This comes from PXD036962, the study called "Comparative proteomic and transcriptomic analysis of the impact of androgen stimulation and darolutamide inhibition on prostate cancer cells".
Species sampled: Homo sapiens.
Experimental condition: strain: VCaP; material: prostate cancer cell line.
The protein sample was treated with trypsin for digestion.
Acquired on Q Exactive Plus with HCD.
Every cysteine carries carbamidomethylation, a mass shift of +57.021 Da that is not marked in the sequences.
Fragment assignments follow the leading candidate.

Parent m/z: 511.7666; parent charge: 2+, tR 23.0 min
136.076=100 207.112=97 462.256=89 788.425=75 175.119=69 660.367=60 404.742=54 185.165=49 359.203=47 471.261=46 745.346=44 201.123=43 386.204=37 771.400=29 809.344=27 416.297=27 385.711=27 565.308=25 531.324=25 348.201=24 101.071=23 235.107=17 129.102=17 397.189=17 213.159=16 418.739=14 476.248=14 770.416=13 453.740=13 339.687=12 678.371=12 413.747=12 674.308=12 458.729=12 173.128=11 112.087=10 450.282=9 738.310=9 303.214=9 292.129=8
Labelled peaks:
  101.071 immonium Q
  112.087 immonium R-NH3
  136.076 immonium Y
  175.119 y1
  207.112 a2
  235.107 b2
  292.129 YQ internal
  303.214 y2
  385.711 y6-H2O++
  386.204 y6-NH3++
  416.297 y3
  476.248 y7++
  531.324 y4
  660.367 y5
  770.416 y6-H2O
  771.400 y6-NH3
  788.425 y6
Match: AYQEDLKR 99%
Mods: none; Error: -0.6 ppm; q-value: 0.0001; Protein match: WW domain-binding protein 4 (WBP4, O75554); Organism: Homo sapiens